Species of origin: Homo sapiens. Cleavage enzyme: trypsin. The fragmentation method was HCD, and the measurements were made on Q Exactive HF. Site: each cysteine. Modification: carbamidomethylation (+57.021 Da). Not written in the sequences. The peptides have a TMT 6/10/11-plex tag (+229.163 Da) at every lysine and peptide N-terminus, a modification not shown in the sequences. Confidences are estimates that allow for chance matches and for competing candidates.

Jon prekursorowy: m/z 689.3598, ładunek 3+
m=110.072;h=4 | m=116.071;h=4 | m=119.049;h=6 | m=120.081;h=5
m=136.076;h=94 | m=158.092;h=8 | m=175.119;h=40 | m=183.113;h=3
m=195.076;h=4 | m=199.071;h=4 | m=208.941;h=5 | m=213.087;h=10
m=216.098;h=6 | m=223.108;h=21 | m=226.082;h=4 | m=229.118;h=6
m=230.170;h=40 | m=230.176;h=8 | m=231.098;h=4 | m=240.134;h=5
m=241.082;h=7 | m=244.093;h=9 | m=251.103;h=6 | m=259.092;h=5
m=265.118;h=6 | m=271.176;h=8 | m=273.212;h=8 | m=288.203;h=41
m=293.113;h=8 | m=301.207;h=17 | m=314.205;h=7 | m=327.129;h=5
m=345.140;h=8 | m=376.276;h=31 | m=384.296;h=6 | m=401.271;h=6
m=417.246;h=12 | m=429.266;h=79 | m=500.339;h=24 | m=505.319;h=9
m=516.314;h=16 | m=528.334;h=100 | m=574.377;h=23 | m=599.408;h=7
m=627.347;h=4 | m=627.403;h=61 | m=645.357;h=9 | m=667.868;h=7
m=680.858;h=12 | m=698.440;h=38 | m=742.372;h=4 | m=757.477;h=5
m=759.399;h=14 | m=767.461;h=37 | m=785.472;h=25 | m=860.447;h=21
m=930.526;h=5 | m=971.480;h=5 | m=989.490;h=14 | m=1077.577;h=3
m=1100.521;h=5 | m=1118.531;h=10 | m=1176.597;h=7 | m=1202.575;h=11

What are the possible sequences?
AQVVASYEETNEVEIR - confident, 99%

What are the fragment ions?
- 136.08: immonium Y
- 158.09: y1-NH3
- 175.12: y1
- 213.09: int. ET-H2O
- 216.10: int. TN
- 223.11: int. SY-CO
- 226.08: int. NE-H2O
- 229.12: int. EV
- 230.17: tag ion
- 231.10: int. ET
- 241.08: int. EE-H2O
- 244.09: int. NE
- 251.10: int. SY
- 259.09: int. EE
- 265.12: int. YE-CO
- 271.18: y2-NH3
- 273.21: a1
- 288.20: y2
- 293.11: int. YE
- 301.21: b1
- 327.13: int. ETN-H2O
- 345.14: int. ETN
- 401.27: a2
- 417.25: y3
- 429.27: b2
- 500.34: a3
- 516.31: y4
- 528.33: b3
- 599.41: a4
- 627.35: y5-H2O
- 627.40: b4
- 645.36: y5
- 698.44: b5
- 742.37: y6-NH3
- 757.48: a6
- 759.40: y6
- 767.46: b6-H2O
- 785.47: b6
- 860.45: y7
- 930.53: b7-H2O
- 971.48: y8-H2O
- 989.49: y8
- 1077.58: b8
- 1100.52: y9-H2O
- 1118.53: y9

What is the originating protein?
A-kinase anchor protein 1, mitochondrial (AKAP1, Q92667), residues 777 to 792.